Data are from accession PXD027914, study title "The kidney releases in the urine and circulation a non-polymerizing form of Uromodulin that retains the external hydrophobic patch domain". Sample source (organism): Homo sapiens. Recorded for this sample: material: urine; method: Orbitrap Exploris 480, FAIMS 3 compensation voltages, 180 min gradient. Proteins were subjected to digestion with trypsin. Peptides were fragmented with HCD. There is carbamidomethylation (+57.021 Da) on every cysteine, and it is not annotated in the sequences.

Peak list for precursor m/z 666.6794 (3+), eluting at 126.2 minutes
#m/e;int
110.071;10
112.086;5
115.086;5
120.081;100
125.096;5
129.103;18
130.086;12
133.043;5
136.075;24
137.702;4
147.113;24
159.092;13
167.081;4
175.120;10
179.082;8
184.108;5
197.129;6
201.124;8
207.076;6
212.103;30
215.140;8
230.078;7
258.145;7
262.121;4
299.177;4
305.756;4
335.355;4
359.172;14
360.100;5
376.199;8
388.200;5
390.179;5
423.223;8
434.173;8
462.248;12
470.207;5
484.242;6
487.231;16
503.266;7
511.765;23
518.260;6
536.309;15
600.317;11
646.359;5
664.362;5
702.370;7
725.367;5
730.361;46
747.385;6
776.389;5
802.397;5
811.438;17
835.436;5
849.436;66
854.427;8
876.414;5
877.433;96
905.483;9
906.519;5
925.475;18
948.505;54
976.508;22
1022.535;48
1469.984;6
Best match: [Carbamyl]-YVRPGGGFVPNFQLFEK, fairly high, 85%
Error: +0.2 ppm
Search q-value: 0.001
Source protein: Glutathione peroxidase 3 (GPX3, P22352)
Protein positions: 121-137
Taxon: Homo sapiens
Neutral mass: 1997.016 Da
Peak assignments:
ion	m/z
immonium R-17	112.086
immonium F	120.081
y1-18	129.103
y1-17	130.086
immonium Y	136.075
y1	147.113
a1	179.082
int(PN-28)	184.108
int(VP)	197.129
b1	207.076
int(PN)	212.103
y2-18	258.145
int(PNF)	359.172
int(NFQ)	390.179
y3	423.223
b3	462.248
int(PNFQ)	487.231
y8^2	511.765
int(QLFE)	518.260
y4	536.309
int(PNFQL)	600.317
y5-18	646.359
y5	664.362
a7	702.370
b7	730.361
int(PNFQLF)	747.385
y6	811.438
a8	849.436
b8	877.433
y7	925.475
a9	948.505
b9	976.508
y8	1022.535